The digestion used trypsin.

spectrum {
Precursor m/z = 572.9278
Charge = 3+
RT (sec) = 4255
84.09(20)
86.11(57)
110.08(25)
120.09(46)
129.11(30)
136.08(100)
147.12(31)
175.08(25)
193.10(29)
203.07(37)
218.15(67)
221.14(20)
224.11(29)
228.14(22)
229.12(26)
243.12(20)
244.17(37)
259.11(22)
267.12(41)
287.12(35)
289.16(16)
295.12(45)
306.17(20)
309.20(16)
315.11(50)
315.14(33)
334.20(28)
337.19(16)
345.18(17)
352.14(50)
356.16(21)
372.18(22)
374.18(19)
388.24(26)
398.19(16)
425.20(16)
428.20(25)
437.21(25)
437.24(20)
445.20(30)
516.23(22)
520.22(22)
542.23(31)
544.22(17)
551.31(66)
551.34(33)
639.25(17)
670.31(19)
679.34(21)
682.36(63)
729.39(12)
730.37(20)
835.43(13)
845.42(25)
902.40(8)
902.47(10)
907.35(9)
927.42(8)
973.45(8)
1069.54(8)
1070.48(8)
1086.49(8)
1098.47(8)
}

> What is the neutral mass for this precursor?
In daltons, 1715.762, from (m/z − 1.00728) × 3.

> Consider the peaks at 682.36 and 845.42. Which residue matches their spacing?
The residue mass of tyrosine (Y) is 163.06, which matches the gap of 163.06.

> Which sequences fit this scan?
DSPGC[Carbamidomethyl]INAGYMYGIAK (0.99)

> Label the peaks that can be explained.
218.15 [y2], 388.24 [y4], 551.31 [y5], 682.36 [y6], 845.42 [y7], 902.47 [y8], 973.45 [y9], 203.07 [b2], 1070.48 [y10-NH3], 175.08 [a2]

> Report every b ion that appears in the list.
b2.

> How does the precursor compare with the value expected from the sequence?
Using the theoretical m/z of 572.9289, one obtains an error of -1.8 ppm.